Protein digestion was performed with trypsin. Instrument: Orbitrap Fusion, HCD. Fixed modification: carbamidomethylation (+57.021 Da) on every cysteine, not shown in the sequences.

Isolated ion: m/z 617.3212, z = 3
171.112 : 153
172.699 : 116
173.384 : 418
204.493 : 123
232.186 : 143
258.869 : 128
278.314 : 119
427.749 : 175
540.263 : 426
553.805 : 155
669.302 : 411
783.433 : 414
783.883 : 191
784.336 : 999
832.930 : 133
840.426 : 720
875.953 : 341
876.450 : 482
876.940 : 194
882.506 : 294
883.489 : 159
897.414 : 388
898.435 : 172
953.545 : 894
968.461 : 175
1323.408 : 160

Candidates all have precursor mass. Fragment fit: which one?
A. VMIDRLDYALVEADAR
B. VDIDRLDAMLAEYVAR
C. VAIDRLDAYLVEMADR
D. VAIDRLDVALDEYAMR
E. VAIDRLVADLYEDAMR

D; VAIDRLDVALDEYAMR.

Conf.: 0.99
Fragment assignments: {"b2+": 171.112, "y4+": 540.263, "y5+": 669.302, "b7+": 783.433, "y13++": 783.883, "y6+": 784.336, "y14++": 840.426, "y15++": 875.953, "y15++ 13C": 876.450, "b8+": 882.506, "y7+": 897.414, "b9+": 953.545, "y8+": 968.461}